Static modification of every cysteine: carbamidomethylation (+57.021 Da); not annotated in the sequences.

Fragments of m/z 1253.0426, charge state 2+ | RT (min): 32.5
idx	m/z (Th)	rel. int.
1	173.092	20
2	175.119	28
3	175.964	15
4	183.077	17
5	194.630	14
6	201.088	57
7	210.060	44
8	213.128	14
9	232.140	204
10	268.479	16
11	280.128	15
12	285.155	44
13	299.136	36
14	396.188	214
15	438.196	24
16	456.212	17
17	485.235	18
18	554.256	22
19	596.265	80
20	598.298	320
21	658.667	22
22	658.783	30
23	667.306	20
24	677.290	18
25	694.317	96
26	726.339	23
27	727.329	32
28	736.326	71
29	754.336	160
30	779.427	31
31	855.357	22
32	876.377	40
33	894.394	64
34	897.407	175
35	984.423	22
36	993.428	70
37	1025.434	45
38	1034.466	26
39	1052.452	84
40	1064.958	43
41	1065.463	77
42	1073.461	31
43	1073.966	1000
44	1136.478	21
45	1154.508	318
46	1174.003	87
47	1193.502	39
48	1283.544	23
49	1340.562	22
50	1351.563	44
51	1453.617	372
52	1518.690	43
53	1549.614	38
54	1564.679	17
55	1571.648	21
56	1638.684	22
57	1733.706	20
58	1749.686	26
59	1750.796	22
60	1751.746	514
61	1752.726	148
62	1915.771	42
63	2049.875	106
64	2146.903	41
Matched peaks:
m/z 175.119: y1 +R
m/z 232.140: y2 +G
m/z 598.298: y6
m/z 727.329: y7 +E
m/z 897.407: y9 +P[+15.9949]G
m/z 984.423: y10 +S
m/z 1154.508: y12 +P[+15.9949]G
m/z 1283.544: y13 +E
m/z 1340.562: y14 +G
m/z 1453.617: y15 +P[+15.9949]
m/z 1638.684: y17 +GQ
m/z 1751.746: y18 +P[+15.9949]
m/z 876.377: y18++
m/z 2049.875: y21 +P[+15.9949]GQ
m/z 1025.434: y21++
m/z 2146.903: y22 +P
m/z 1073.966: y22++
m/z 1174.003: y24++ +P[+15.9949]S
m/z 456.212: b5
m/z 754.336: b8 +P[+15.9949]GQ
m/z 1052.452: b11 +P[+15.9949]GQ
m/z 1351.563: b14 +P[+15.9949]GE
m/z 1136.478: y12-H2O
m/z 1564.679: y16-NH3
m/z 1733.706: y18-H2O
m/z 1064.958: y22-H2O++
m/z 1065.463: y22-NH3++
m/z 438.196: b5-H2O
m/z 736.326: b8-H2O
m/z 1034.466: b11-H2O
m/z 726.339: a8
m/z 173.092: internal-P[+15.9949]S-CO
m/z 183.077: internal-P[+15.9949]S-H2O
m/z 201.088: internal-P[+15.9949]S
m/z 299.136: internal-P[+15.9949]GQ
m/z 396.188: internal-PP[+15.9949]GQ
m/z 596.265: internal-P[+15.9949]SPP[+15.9949]GQ
Candidate: SAP[+15.9949]SPP[+15.9949]GQP[+15.9949]GQP[+15.9949]GEP[+15.9949]GSP[+15.9949]GEPGPDGR [likely]

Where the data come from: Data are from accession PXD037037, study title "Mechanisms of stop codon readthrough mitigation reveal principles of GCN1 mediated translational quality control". Species in the dataset: Caenorhabditis elegans and Homo sapiens. Protein cleavage by trypsin. Instrument and fragmentation method: Q Exactive HF, HCD.